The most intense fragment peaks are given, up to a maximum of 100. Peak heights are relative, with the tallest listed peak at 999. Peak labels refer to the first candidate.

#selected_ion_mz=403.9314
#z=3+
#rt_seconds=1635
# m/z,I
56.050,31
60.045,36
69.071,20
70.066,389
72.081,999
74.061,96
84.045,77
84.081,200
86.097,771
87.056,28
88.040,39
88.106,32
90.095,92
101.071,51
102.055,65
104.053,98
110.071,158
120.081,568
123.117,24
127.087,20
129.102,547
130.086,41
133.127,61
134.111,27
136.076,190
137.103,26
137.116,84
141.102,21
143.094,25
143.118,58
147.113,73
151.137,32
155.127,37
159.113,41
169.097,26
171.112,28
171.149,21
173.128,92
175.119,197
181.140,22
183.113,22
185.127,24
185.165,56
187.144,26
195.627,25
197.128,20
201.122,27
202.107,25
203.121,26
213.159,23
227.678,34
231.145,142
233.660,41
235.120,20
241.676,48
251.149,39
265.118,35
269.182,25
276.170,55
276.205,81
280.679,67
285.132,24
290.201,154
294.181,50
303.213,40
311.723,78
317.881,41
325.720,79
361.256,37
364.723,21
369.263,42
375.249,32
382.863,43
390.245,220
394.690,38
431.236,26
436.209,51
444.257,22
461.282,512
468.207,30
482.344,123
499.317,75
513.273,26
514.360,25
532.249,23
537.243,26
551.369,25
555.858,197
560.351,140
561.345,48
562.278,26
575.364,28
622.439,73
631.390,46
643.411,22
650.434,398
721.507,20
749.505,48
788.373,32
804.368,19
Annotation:
60.05 → Imm-S
70.07 → Imm-P
72.08 → Imm-V
84.08 → Imm-K-NH3
86.10 → Imm-L/I
141.10 → PA-CO internal
143.12 → AV-CO internal
169.10 → PA internal
171.11 → AV internal
175.12 → y1
185.17 → a2
195.63 → y3++
213.16 → b2
231.15 → y4++
241.68 → b4++
280.68 → y5++
290.20 → b5++
303.21 → y2
325.72 → b6++
364.72 → y7++
369.26 → b3
390.25 → y3
444.26 → y4-NH3
461.28 → y4
482.34 → b4
499.32 → y9++
555.86 → y10++
560.35 → y5
622.44 → a6
631.39 → y6
650.43 → b6
721.51 → a7
749.51 → b7
Proposed sequence: VLRLPAVASKR, 0.99
Modifications: none; Elemental formula: C54H100N18O13; Precursor error: +0.5 ppm; Share of listed intensity explained: 57%; Bond coverage: 10 of 10; Order not shown by the fragments: none

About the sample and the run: The sample material stems from Homo sapiens. The sample: strain: U2OS; material: cells; method: SILAC labelling, Q Exactive. The digest was prepared with trypsin. Fragmentation technique: HCD.